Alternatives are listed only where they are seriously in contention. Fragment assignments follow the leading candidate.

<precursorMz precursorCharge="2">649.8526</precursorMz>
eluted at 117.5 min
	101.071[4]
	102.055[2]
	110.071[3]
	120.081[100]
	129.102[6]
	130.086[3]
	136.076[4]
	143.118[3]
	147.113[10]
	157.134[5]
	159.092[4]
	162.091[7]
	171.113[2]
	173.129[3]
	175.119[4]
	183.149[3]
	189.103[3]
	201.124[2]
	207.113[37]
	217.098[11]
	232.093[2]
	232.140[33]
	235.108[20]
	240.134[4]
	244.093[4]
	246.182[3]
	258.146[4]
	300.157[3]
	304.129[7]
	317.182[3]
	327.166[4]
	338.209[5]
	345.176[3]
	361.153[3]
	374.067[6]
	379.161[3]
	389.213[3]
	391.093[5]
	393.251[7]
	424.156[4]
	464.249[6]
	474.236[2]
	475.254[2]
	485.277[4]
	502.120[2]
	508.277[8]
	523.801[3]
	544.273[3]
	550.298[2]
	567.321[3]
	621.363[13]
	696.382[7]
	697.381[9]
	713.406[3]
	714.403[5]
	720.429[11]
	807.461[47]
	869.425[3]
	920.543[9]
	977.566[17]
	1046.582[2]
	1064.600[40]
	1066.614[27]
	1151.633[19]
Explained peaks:
120.08  Imm-F
129.10  y1-H2O
130.09  y1-NH3
143.12  internal-GL-CO
147.11  y1
171.11  internal-GL
173.13  internal-LS-CO
201.12  internal-LS
207.11  a2
217.10  b2-H2O
232.09  internal-SSG
235.11  b2
240.13  internal-SGL-H2O
246.18  y2
258.15  internal-SGL
304.13  b3-H2O
345.18  internal-SSGL
361.15  b4-H2O
379.16  b4
393.25  y3
474.24  b5-H2O
475.25  internal-VLDF
508.28  y4
523.80  y10-H2O++
621.36  y5
720.43  y6
807.46  y7
920.54  y8
977.57  y9
1046.58  y10-H2O
1064.60  y10
1151.63  y11
Top hit: FSSGLSVLDFVK
ID confidence: 99%
PTMs: none
Precursor error: -0.9 ppm
Share of listed intensity explained: 69%
Cleavages seen: 11 of 11
Observed mass: 1297.691 Da
Residues whose order the peaks leave open: none

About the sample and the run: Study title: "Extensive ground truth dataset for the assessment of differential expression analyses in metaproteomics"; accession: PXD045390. enzyme=trypsin. Fragmentation: HCD; instrument: Orbitrap Exploris 480.